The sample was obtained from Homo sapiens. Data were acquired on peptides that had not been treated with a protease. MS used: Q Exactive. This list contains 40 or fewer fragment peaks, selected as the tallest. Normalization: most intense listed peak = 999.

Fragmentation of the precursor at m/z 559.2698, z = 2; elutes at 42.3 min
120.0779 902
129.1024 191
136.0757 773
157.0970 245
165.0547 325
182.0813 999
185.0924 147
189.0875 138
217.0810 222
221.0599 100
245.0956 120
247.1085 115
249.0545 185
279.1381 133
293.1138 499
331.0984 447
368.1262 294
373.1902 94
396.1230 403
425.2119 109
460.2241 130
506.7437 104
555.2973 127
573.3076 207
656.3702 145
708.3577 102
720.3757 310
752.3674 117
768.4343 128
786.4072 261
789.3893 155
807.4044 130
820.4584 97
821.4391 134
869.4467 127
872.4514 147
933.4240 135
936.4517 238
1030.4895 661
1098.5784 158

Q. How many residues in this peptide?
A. It contains 9 residues.

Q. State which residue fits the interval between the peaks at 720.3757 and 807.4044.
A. The distance between the peaks is 87.0287, which fits the residue mass of serine (S), 87.0320.

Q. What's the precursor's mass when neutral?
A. 1116.525 Da, i.e. (m/z − 1.00728) × 2.

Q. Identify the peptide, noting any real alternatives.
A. SPM(+15.99)KLFSEY [99%]

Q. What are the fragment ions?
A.
136.0757 → imm. Y
157.0970 → a2
182.0813 → y1
185.0924 → b2
189.0875 → int(SE-CO)
217.0810 → int(SE)
245.0956 → int(PM(+15.99))
293.1138 → y2-H2O
373.1902 → int(PM(+15.99)K)
460.2241 → b4
506.7437 → y8-H2O++
555.2973 → b5-H2O
573.3076 → b5
720.3757 → b6
786.4072 → y6
789.3893 → b7-H2O
807.4044 → b7
869.4467 → y7-CH4SO
872.4514 → b8-CH4SO
936.4517 → b8
1030.4895 → y8